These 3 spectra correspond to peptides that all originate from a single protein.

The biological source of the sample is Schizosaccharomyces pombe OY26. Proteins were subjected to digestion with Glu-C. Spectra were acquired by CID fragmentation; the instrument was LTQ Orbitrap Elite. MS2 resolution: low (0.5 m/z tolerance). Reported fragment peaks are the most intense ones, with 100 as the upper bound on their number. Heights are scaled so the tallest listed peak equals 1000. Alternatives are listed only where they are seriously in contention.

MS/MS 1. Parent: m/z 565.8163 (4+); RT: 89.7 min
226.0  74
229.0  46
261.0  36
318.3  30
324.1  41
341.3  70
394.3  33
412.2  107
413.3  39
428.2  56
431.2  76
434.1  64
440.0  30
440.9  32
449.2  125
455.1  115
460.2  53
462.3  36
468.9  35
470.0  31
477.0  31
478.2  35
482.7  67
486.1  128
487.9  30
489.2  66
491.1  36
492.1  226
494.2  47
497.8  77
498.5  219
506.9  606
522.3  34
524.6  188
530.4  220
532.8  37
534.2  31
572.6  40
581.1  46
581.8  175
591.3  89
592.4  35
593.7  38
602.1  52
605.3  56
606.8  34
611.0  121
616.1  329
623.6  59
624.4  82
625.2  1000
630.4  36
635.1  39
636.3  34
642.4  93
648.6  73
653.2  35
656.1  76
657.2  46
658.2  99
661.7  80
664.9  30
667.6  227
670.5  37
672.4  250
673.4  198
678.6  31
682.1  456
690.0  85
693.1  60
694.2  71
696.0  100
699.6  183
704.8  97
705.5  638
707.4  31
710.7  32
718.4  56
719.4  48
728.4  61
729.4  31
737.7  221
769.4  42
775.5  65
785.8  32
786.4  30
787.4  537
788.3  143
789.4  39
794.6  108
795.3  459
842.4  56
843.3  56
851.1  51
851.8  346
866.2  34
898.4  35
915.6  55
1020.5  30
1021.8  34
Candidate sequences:
1) VEKAYKDLTLSPQDLKLGLE | 99%
Peak assignments:
318.3 y3
428.2 b4
431.2 y4
492.1 b13+++
506.9 y9++
530.4 b14+++
581.8 b10++
591.3 b5
592.4 b5 M+1
611.0 b16+++
616.1 b11-H2O++
625.2 b11++
667.6 b18+++
672.4 y6
737.7 b13++
787.4 y7
788.3 y7 M+1
795.3 b14++
851.8 b15++

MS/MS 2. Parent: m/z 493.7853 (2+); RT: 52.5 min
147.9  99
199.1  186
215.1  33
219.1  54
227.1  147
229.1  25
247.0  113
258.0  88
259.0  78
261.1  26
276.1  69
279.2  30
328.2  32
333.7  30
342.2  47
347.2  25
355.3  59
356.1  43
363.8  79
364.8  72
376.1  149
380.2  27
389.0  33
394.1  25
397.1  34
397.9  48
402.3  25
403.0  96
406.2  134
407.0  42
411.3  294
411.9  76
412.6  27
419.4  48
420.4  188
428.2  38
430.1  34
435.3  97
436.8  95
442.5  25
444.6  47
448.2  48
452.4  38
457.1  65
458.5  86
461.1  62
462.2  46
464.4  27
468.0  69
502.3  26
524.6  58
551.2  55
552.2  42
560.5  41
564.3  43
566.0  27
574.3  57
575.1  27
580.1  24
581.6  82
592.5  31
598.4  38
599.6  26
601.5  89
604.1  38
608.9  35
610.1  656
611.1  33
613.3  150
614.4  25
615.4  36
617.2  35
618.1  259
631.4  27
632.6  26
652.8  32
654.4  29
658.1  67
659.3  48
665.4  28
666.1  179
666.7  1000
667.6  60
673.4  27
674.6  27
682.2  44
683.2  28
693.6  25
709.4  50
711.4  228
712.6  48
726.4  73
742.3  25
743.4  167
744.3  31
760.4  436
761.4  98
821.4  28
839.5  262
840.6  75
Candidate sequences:
1) LITRNLQE | 99%
Peak assignments:
147.9 y1
199.1 a2
227.1 b2
258.0 y2-H2O
276.1 y2
328.2 b3
420.4 b7++
598.4 b5
711.4 b6
712.6 b6 M+1
743.4 y6-NH3
744.3 y6-NH3 M+1
760.4 y6
761.4 y6 M+1
821.4 b7-H2O
839.5 b7
840.6 b7 M+1

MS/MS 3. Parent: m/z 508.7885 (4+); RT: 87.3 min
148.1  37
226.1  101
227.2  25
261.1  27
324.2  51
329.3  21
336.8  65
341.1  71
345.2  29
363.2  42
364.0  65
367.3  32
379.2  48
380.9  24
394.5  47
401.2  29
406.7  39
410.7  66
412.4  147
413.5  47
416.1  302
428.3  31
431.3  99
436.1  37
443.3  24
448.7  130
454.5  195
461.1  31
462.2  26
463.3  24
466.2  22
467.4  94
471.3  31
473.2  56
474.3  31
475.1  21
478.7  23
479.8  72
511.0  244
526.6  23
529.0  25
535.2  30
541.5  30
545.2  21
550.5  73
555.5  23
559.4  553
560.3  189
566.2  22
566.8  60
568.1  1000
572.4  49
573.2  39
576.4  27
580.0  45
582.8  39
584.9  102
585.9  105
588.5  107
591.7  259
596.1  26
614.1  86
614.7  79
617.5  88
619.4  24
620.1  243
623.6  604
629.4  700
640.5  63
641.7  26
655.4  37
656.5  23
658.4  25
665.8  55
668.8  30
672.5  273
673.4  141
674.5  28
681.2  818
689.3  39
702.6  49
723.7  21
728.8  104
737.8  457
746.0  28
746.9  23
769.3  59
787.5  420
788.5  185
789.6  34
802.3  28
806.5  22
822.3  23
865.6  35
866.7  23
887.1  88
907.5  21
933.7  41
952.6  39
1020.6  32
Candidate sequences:
1) KAYKDLTLSPQDLKLGLE | 99%
Peak assignments:
148.1 y1
261.1 y2
363.2 b3
416.1 b11+++
431.3 y4
454.5 b12+++
467.4 b8++
511.0 b9++
559.4 y5
560.3 y5 M+1
588.5 b5-H2O
591.7 b16+++
623.6 b11++
629.4 b17+++
672.5 y6
673.4 y6 M+1
681.2 b12++
737.8 b13++
787.5 y7
788.5 y7 M+1
933.7 b8
1020.6 b9

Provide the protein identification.
Tyrosine--tRNA ligase, cytoplasmic (tys1, O14055).

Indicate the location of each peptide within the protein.
LITRNLQE (11-18), VEKAYKDLTLSPQDLKLGLE (299-318), KAYKDLTLSPQDLKLGLE (301-318).

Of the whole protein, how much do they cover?
Coverage by residue: 28 of 401 (7%).